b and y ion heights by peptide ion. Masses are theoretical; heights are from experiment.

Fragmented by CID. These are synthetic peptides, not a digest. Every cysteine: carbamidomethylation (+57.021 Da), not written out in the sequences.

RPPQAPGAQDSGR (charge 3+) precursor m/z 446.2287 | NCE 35
1. 175.119 ... 0.006 (y1)
2. 176.111 ... 0.001 (b3^2+)
3. 217.603 ... 0.002 (y4^2+)
4. 232.140 ... 0.014 (y2)
5. 254.161 ... 0.047 (b2)
6. 281.633 ... 0.066 (y5^2+)
7. 317.151 ... 0.029 (y6^2+)
8. 319.172 ... 0.063 (y3)
9. 345.662 ... 0.001 (y7^2+)
10. 351.214 ... 0.001 (b3)
11. 352.696 ... 0.044 (b7^2+)
12. 388.214 ... 0.008 (b8^2+)
13. 394.188 ... 1.000 (y8^2+)
14. 429.707 ... 0.120 (y9^2+)
15. 434.199 ... 0.206 (y4)
16. 479.272 ... 0.100 (b4)
17. 493.736 ... 0.003 (y10^2+)
18. 509.757 ... 0.052 (b10^2+)
19. 542.263 ... 0.035 (y11^2+)
20. 550.310 ... 0.455 (b5)
21. 553.273 ... 0.027 (b11^2+)
22. 562.258 ... 0.182 (y5)
23. 581.784 ... 0.007 (b12^2+)
24. 590.789 ... 0.003 (y12^2+)
25. 633.295 ... 0.028 (y6)
26. 647.362 ... 0.001 (b6)
27. 690.317 ... 0.048 (y7)
28. 704.384 ... 0.023 (b7)
29. 775.421 ... 0.046 (b8)
30. 787.369 ... 0.123 (y8)
31. 858.406 ... 0.010 (y9)
32. 903.480 ... 0.001 (b9)
33. 986.465 ... 0.001 (y10)
34. 1083.518 ... 0.001 (y11)
35. 1180.571 ... 0.001 (y12)

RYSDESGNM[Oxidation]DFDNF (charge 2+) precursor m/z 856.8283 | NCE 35
1. 280.129 ... 0.058 (y2)
2. 320.172 ... 0.057 (b2)
3. 395.156 ... 0.070 (y3)
4. 398.167 ... 0.003 (b7^2+)
5. 407.204 ... 0.109 (b3)
6. 455.188 ... 0.001 (b8^2+)
7. 522.231 ... 0.154 (b4)
8. 542.225 ... 0.056 (y4)
9. 586.220 ... 0.031 (b10^2+)
10. 651.273 ... 0.543 (b5)
11. 657.251 ... 0.079 (y5)
12. 659.754 ... 0.109 (b11^2+)
13. 717.267 ... 0.176 (b12^2+)
14. 738.305 ... 0.251 (b6)
15. 774.289 ... 1.000 (b13^2+)
16. 795.327 ... 0.119 (b7)
17. 804.287 ... 0.113 (y6)
18. 909.370 ... 0.150 (b8)
19. 918.330 ... 0.063 (y7)
20. 975.351 ... 0.131 (y8)
21. 1056.405 ... 0.307 (b9)
22. 1062.383 ... 0.308 (y9)
23. 1171.432 ... 0.216 (b10)
24. 1191.426 ... 0.069 (y10)
25. 1306.453 ... 0.083 (y11)
26. 1318.500 ... 0.374 (b11)
27. 1393.485 ... 0.055 (y12)
28. 1433.527 ... 0.289 (b12)
29. 1547.570 ... 0.007 (b13)
30. 1556.548 ... 0.002 (y13)

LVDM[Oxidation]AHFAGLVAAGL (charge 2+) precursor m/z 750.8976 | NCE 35
1. 213.160 ... 0.001 (b2)
2. 260.160 ... 0.055 (y3)
3. 328.187 ... 0.011 (b3)
4. 331.198 ... 0.169 (y4)
5. 430.266 ... 0.124 (y5)
6. 451.215 ... 0.001 (b8^2+)
7. 475.222 ... 0.005 (b4)
8. 479.726 ... 0.006 (b9^2+)
9. 513.790 ... 0.001 (y11^2+)
10. 536.268 ... 0.062 (b10^2+)
11. 543.350 ... 0.016 (y6)
12. 546.259 ... 0.014 (b5)
13. 585.802 ... 0.286 (b11^2+)
14. 587.308 ... 0.011 (y12^2+)
15. 600.372 ... 0.330 (y7)
16. 621.321 ... 0.927 (b12^2+)
17. 644.821 ... 0.021 (y13^2+)
18. 656.840 ... 1.000 (b13^2+)
19. 671.409 ... 0.122 (y8)
20. 683.318 ... 0.027 (b6)
21. 685.350 ... 0.647 (b14^2+)
22. 694.356 ... 0.021 (y14^2+)
23. 818.477 ... 0.016 (y9)
24. 830.387 ... 0.033 (b7)
25. 901.424 ... 0.108 (b8)
26. 955.536 ... 0.014 (y10)
27. 958.445 ... 0.055 (b9)
28. 1026.573 ... 0.011 (y11)
29. 1071.529 ... 0.322 (b10)
30. 1170.598 ... 0.598 (b11)
31. 1173.609 ... 0.014 (y12)
32. 1241.635 ... 0.254 (b12)
33. 1288.635 ... 0.012 (y13)
34. 1312.672 ... 0.017 (b13)
35. 1369.693 ... 0.006 (b14)

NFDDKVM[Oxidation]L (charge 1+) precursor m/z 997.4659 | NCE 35
1. 279.137 ... 0.002 (y2)
2. 377.146 ... 0.026 (b3)
3. 378.206 ... 0.038 (y3)
4. 492.173 ... 0.146 (b4)
5. 506.301 ... 0.116 (y4)
6. 620.267 ... 0.244 (b5)
7. 621.328 ... 0.205 (y5)
8. 719.336 ... 1.000 (b6)
9. 736.355 ... 0.116 (y6)
10. 866.371 ... 0.372 (b7)
11. 883.423 ... 0.050 (y7)

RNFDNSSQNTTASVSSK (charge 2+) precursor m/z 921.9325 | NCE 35
1. 271.151 ... 0.007 (b2)
2. 321.177 ... 0.283 (y3)
3. 418.220 ... 0.061 (b3)
4. 420.245 ... 0.111 (y4)
5. 475.210 ... 0.012 (b8^2+)
6. 507.277 ... 0.300 (y5)
7. 511.759 ... 0.010 (y10^2+)
8. 533.247 ... 0.955 (b4)
9. 555.275 ... 0.013 (y11^2+)
10. 578.314 ... 0.222 (y6)
11. 582.755 ... 0.067 (b10^2+)
12. 598.791 ... 0.020 (y12^2+)
13. 633.279 ... 0.026 (b11^2+)
14. 647.290 ... 0.116 (b5)
15. 668.797 ... 0.037 (b12^2+)
16. 679.362 ... 0.224 (y7)
17. 712.313 ... 0.069 (b13^2+)
18. 713.326 ... 0.033 (y14^2+)
19. 734.322 ... 0.134 (b6)
20. 780.410 ... 0.148 (y8)
21. 786.860 ... 0.022 (y15^2+)
22. 805.364 ... 0.015 (b15^2+)
23. 821.354 ... 0.131 (b7)
24. 843.882 ... 0.002 (y16^2+)
25. 894.453 ... 0.174 (y9)
26. 949.412 ... 0.274 (b8)
27. 1022.511 ... 0.053 (y10)
28. 1063.455 ... 0.206 (b9)
29. 1109.543 ... 0.068 (y11)
30. 1164.503 ... 0.260 (b10)
31. 1196.575 ... 0.086 (y12)
32. 1265.551 ... 0.215 (b11)
33. 1310.618 ... 1.000 (y13)
34. 1336.588 ... 0.513 (b12)
35. 1423.620 ... 0.168 (b13)
36. 1425.645 ... 0.054 (y14)
37. 1522.688 ... 0.444 (b14)
38. 1572.714 ... 0.025 (y15)
39. 1609.720 ... 0.163 (b15)
40. 1686.757 ... 0.051 (y16)
41. 1696.752 ... 0.080 (b16)

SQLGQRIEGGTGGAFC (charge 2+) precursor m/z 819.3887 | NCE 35
1. 326.117 ... 0.382 (y2)
2. 329.182 ... 0.028 (b3)
3. 386.203 ... 0.006 (b4)
4. 397.154 ... 0.043 (y3)
5. 454.175 ... 0.050 (y4)
6. 485.259 ... 0.009 (b9^2+)
7. 511.197 ... 0.163 (y5)
8. 514.262 ... 0.029 (b5)
9. 564.294 ... 0.015 (b11^2+)
10. 592.805 ... 0.016 (b12^2+)
11. 612.245 ... 0.146 (y6)
12. 621.315 ... 0.024 (b13^2+)
13. 626.791 ... 0.016 (y12^2+)
14. 655.301 ... 0.044 (y13^2+)
15. 656.834 ... 0.244 (b14^2+)
16. 669.266 ... 0.152 (y7)
17. 670.363 ... 0.244 (b6)
18. 711.843 ... 0.445 (y14^2+)
19. 726.288 ... 0.715 (y8)
20. 730.368 ... 0.994 (b15^2+)
21. 775.873 ... 0.040 (y15^2+)
22. 783.447 ... 0.471 (b7)
23. 855.330 ... 0.274 (y9)
24. 912.490 ... 1.000 (b8)
25. 968.414 ... 0.122 (y10)
26. 969.511 ... 0.280 (b9)
27. 1026.533 ... 0.198 (b10)
28. 1124.515 ... 0.164 (y11)
29. 1127.580 ... 0.436 (b11)
30. 1184.602 ... 0.190 (b12)
31. 1241.623 ... 0.136 (b13)
32. 1252.574 ... 0.031 (y12)
33. 1309.595 ... 0.219 (y13)
34. 1312.660 ... 0.641 (b14)
35. 1422.679 ... 0.093 (y14)
36. 1459.729 ... 0.215 (b15)

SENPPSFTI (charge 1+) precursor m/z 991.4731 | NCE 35
1. 331.125 ... 0.001 (b3)
2. 380.218 ... 0.002 (y3)
3. 428.178 ... 0.006 (b4)
4. 467.250 ... 0.001 (y4)
5. 525.230 ... 0.016 (b5)
6. 564.303 ... 0.043 (y5)
7. 612.262 ... 0.028 (b6)
8. 661.356 ... 1.000 (y6)
9. 759.331 ... 0.341 (b7)
10. 775.398 ... 0.379 (y7)
11. 860.378 ... 0.240 (b8)
12. 904.441 ... 0.001 (y8)

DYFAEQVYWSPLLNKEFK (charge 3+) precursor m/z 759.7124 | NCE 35
1. 276.163 ... 0.011 (y4^2+)
2. 279.098 ... 0.108 (b2)
3. 294.181 ... 0.031 (y2)
4. 333.184 ... 0.012 (y5^2+)
5. 423.224 ... 0.017 (y3)
6. 426.166 ... 0.103 (b3)
7. 446.269 ... 0.014 (y7^2+)
8. 494.795 ... 0.031 (y8^2+)
9. 497.203 ... 0.065 (b4)
10. 538.311 ... 0.082 (y9^2+)
11. 551.319 ... 0.034 (y4)
12. 626.246 ... 0.082 (b5)
13. 631.351 ... 0.120 (y10^2+)
14. 712.882 ... 0.266 (y11^2+)
15. 754.304 ... 0.006 (b6)
16. 778.446 ... 0.032 (y6)
17. 826.446 ... 0.300 (y13^2+)
18. 853.373 ... 0.070 (b7)
19. 890.967 ... 0.531 (y14^2+)
20. 891.530 ... 0.531 (y7)
21. 926.486 ... 1.000 (y15^2+)
22. 927.957 ... 0.104 (b15^2+)
23. 988.583 ... 0.052 (y8)
24. 1016.436 ... 0.081 (b8)
25. 1066.012 ... 0.064 (b17^2+)
26. 1075.615 ... 0.057 (y9)
27. 1081.552 ... 0.013 (y17^2+)
28. 1202.515 ... 0.026 (b9)
29. 1261.694 ... 0.007 (y10)
30. 1289.547 ... 0.015 (b10)
31. 1424.757 ... 0.001 (y11)
32. 1651.884 ... 0.001 (y13)

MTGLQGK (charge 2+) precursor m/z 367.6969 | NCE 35
1. 147.113 ... 0.322 (y1)
2. 204.134 ... 0.121 (y2)
3. 223.142 ... 0.359 (y4^2+)
4. 233.095 ... 0.121 (b2)
5. 251.653 ... 0.104 (y5^2+)
6. 290.117 ... 0.425 (b3)
7. 302.177 ... 0.063 (y6^2+)
8. 332.193 ... 0.283 (y3)
9. 403.201 ... 0.087 (b4)
10. 445.277 ... 0.114 (y4)
11. 502.298 ... 0.298 (y5)
12. 531.260 ... 0.799 (b5)
13. 588.281 ... 1.000 (b6)
14. 603.346 ... 0.060 (y6)